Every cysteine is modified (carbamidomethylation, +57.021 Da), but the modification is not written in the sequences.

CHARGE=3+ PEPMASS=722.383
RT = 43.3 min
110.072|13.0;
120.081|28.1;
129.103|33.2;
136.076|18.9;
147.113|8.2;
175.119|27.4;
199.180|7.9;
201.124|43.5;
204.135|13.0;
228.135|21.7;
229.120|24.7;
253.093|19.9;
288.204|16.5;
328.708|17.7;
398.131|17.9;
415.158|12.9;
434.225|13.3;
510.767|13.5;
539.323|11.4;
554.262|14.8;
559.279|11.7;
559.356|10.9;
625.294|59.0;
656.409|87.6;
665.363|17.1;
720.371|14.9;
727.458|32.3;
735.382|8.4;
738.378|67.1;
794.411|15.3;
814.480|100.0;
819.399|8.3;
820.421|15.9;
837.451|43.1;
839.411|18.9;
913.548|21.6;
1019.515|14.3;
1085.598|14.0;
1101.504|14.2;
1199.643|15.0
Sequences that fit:
1. DHTSLALVQNGDVSAPSAILR selected as M+1 (very likely, 85%)
Explained intensity: 64%
Backbone bonds with an ion: 13 of 20
Protein: Ankyrin repeat domain-containing protein 40 (ANKRD40, Q6AI12)
Protein positions: 178-198
Species: Homo sapiens
Assignments: 110.072 [imm. H], 175.119 [y1], 201.124 [int(SL)], 228.135 [int(VQ)], 253.093 [b2], 288.204 [y2], 328.708 [y6^2], 415.158 [int(QNGD)], 554.262 [b5], 559.356 [y5], 625.294 [b6], 656.409 [y6], 720.371 [b7-H2O], 738.378 [b7], 814.480 [y8], 837.451 [b8], 913.548 [y9], 1085.598 [y11], 1199.643 [y12]

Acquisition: The sample was obtained from Homo sapiens. The digestion used trypsin. The technique used to fragment the peptides was HCD.